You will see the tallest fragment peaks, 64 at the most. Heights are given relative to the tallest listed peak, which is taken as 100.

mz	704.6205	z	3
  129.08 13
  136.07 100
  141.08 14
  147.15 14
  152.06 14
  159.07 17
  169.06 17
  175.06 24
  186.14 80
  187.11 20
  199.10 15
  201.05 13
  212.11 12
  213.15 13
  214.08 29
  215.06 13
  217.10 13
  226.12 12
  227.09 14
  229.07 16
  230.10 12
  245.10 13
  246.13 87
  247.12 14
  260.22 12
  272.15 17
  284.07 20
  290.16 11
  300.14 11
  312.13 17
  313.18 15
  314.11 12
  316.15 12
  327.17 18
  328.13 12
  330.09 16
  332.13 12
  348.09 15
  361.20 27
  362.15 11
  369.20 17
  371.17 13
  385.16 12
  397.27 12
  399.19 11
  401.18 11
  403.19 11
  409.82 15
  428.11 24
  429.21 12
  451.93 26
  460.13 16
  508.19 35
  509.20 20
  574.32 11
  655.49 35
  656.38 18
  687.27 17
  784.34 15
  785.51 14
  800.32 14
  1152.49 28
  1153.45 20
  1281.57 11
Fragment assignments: -
Leading candidate: none found

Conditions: The biological material was derived from Mus musculus. Mass spectrometer used: Orbitrap Fusion Lumos. Fragment tolerance: 0.5 m/z.